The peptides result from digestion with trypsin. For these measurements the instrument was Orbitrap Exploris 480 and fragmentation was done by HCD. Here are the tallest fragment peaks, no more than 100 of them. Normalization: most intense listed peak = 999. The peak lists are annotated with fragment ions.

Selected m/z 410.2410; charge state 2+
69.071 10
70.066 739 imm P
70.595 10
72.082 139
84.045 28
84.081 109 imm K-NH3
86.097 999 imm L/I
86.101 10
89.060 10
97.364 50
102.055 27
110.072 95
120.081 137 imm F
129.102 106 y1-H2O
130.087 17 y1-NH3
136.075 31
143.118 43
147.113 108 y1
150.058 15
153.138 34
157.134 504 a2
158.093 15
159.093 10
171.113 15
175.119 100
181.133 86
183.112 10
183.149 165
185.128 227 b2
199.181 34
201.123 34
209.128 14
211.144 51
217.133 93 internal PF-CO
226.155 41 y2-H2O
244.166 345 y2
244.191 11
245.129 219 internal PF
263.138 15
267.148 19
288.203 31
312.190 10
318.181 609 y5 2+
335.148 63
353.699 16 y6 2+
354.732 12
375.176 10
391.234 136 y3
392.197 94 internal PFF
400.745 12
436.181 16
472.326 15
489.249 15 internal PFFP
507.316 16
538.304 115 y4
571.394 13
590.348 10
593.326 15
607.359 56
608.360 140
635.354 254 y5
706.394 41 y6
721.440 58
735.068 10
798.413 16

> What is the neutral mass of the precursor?
Subtract 1.00728 from the m/z and multiply the result by 2: 818.467 Da.

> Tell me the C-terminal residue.
Lysine [K].

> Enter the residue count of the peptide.
Its length is 7 residues.

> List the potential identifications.
  LAPFFPK (high, 99%)

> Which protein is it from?
Transposase, IS5 family (Pden_1007, A1B0S4), residues 15 to 21.

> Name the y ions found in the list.
y1, y2, y3, y4, y5 and y6.